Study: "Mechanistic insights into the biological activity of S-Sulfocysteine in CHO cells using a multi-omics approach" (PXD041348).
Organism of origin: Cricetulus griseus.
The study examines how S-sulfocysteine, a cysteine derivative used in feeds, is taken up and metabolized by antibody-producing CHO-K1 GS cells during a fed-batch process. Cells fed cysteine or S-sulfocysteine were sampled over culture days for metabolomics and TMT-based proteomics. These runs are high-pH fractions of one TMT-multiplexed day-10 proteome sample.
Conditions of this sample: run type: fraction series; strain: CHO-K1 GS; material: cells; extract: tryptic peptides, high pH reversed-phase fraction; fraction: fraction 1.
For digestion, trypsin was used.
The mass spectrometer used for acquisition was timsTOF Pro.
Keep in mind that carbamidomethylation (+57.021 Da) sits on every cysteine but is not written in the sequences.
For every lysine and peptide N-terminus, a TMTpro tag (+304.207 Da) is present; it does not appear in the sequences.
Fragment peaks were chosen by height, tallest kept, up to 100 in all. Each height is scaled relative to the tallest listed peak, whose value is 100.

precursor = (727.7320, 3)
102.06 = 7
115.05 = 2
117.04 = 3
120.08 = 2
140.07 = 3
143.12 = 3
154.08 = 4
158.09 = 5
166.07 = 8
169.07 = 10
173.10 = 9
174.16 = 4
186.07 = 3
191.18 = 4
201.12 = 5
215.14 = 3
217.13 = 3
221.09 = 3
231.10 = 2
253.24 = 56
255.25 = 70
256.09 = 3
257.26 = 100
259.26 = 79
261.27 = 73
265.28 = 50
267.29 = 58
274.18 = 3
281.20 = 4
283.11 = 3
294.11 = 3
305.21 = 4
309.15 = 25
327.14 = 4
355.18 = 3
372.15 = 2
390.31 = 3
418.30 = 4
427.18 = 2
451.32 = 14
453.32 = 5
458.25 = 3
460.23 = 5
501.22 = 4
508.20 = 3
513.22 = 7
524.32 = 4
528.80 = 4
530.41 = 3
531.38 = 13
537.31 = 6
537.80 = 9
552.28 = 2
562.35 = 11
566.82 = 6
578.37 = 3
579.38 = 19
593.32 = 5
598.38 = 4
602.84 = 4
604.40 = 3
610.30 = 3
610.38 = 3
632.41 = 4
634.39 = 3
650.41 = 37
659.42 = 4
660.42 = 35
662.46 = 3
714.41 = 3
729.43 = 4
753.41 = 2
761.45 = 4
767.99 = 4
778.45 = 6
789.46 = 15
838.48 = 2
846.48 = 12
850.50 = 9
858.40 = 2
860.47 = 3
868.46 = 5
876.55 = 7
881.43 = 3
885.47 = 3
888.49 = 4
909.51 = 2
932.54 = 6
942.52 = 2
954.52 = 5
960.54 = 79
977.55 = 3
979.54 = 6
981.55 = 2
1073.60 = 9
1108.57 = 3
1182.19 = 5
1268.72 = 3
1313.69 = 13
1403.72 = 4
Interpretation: LLEEGNIEEAEAQK (secure)
Elemental formula: C82[13C]14H159N19[15N]4O33; Calculated mass: 2180.1822 Da; Share of listed intensity explained: 27%; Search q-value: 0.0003; Protein: Oxysterol-binding protein (Osbpl3, A0A8C2MEM6); Location: 815-828; Organism: Cricetulus griseus; Neutral mass: 2180.174 Da; Order not fixed by the main ion series: A10-E11
Peak identities: 960.54 = b6 | 650.41 = y3 | 660.42 = b3 | 579.38 = y2 | 789.46 = b4 | 451.32 = y1 | 1313.69 = b9-H2O | 531.38 = b2 | 846.48 = b5 | 562.35 = y2-NH3 | 850.50 = y5 | 1073.60 = b7 | 979.54 = y6 | 932.54 = a6 | 305.21 = intact tag | 761.45 = y4-H2O | 418.30 = b1 | 1108.57 = y7 | 390.31 = a1 | 942.52 = b6-H2O